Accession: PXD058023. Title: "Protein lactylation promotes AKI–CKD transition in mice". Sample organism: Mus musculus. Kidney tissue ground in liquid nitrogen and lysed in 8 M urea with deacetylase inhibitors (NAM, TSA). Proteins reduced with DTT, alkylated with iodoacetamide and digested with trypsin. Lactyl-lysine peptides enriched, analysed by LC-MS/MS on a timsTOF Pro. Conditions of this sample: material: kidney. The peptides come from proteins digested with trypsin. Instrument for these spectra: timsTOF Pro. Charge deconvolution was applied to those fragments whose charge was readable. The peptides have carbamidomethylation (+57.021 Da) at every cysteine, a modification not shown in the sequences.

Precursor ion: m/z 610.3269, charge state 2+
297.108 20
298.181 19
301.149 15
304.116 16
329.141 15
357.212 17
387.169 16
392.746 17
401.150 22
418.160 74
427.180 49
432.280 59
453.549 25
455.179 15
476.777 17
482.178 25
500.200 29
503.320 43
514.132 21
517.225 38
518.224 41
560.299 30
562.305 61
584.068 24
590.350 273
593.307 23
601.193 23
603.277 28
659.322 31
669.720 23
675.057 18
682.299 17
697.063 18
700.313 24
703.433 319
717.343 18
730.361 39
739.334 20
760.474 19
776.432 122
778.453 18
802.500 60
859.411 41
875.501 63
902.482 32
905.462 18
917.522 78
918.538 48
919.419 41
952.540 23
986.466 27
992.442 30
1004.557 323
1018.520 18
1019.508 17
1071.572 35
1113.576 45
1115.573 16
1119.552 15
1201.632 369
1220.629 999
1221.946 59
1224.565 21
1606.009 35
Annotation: {"y3 +AK[+86.0368]K": 432.280, "y4 +A": 503.320, "y5 +S": 590.350, "y6 +I": 703.433, "y7 +V": 802.500, "y8 +D": 917.522, "y9 +S": 1004.557, "b4": 418.160, "b5 +V": 517.225, "b7 +IS": 717.343, "b9 +AA": 859.411, "y7-H2O++": 392.746, "b5-NH3": 500.200, "b7-NH3": 700.313, "internal-TSD": 304.116, "internal-AAK[+86.0368]": 357.212}
Peptide: NTSDVISAAK[+86.0368]K
How sure: medium, 80%
Alternative assignments: NTSDVISAAKK[+86.0368] - very low, 10%